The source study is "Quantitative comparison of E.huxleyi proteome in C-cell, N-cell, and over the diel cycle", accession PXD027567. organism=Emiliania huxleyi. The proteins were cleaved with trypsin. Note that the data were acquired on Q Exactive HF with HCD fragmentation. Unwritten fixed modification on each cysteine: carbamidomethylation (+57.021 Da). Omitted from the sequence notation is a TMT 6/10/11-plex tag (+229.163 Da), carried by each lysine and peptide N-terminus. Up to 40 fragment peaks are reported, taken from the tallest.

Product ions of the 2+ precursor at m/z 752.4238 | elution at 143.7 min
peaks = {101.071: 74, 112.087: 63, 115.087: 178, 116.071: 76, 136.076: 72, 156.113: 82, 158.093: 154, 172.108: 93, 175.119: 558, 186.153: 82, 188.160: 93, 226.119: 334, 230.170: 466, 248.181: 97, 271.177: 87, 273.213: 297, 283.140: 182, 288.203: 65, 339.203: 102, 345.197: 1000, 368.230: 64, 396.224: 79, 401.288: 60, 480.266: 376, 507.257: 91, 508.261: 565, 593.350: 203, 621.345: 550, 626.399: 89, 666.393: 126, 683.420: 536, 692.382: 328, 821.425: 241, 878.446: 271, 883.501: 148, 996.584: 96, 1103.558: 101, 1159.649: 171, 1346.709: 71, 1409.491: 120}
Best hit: DYIAEGPQILR - 99%
PTMs: only the fixed ones
Chemical formula: C65[13C]4H111N16[15N]O20
Matched intensity: 84%
Backbone bonds with an ion: 9 of 10
Protein match: Ribulose bisphosphate carboxylase large chain (rbcL, Q4G3F4)
Residues: 439-449
Order taken from the database: P7-Q8
Peak identities: 101.071 = immonium Q, 112.087 = immonium R-NH3, 136.076 = immonium Y, 158.093 = y1-NH3, 175.119 = y1, 226.119 = internal-PQ, 230.170 = whole tag, 271.177 = y2-NH3, 283.140 = internal-GPQ, 288.203 = y2, 339.203 = internal-PQI, 345.197 = b1, 396.224 = internal-GPQI, 401.288 = y3, 480.266 = a2, 508.261 = b2, 593.350 = a3, 621.345 = b3, 626.399 = y5, 666.393 = y6-NH3, 683.420 = y6, 692.382 = b4, 821.425 = b5, 878.446 = b6, 883.501 = y8, 996.584 = y9, 1103.558 = b8, 1159.649 = y10